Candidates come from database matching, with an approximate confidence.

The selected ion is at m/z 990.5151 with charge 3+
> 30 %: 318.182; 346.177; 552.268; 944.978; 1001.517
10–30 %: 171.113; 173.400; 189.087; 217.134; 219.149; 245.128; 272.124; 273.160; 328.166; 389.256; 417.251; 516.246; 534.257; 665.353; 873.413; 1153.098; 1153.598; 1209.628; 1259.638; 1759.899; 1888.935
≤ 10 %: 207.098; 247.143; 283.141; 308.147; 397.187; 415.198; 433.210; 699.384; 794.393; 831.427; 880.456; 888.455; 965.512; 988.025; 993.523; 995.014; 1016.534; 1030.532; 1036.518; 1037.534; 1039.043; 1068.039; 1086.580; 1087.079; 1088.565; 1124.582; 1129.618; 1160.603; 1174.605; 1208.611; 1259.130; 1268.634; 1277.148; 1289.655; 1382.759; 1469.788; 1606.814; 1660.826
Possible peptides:
#1 AVFVPNASYSGPVKPSLSQFVELPFTST (strong)
PTMs: none; Molecular formula: C139H209N31O41; Calculated mass: 2968.5222 Da; Cleavages seen: 13 of 27; Source protein: Periplasmic oligopeptide-binding protein (oppA, A0A0D8FXN5); Location: 278-305; Taxon: Ferrimicrobium acidiphilum; Termini: one end was not made by the enzyme
Fragment ions: 552.268 is y5 | 318.182 is b3 | 346.177 is PFT internal | 417.251 is b4 | 665.353 is y6 | 1153.598 is b22++ iso1 | 389.256 is a4 | 245.128 is PF internal | 534.257 is y5-H2O | 171.113 is b2 | 1153.098 is b22++ | 189.087 is y2-H2O | 328.166 is PFT-H2O internal | 219.149 is VF-CO internal | 217.134 is PF-CO internal | 1039.043 is b20++ | 207.098 is y2 | 308.147 is y3 | 1289.655 is b13 | 433.210 is PFTS internal | 1277.148 is y24++ | 1030.532 is b20-NH3++ | 247.143 is VF internal | 965.512 is b19++ | 699.384 is b7 | 1036.518 is b10 | 1268.634 is y24-NH3++ | 794.393 is y7 | 283.141 is PNA internal

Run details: Sample origin: Ferrimicrobium acidiphilum DSM 19497. Experimental condition: run type: fraction series; strain: DSM 19497; material: cells; fraction: basic reverse phase fraction 05. Digestion of the proteins employed trypsin. Measured on Orbitrap Fusion (HCD).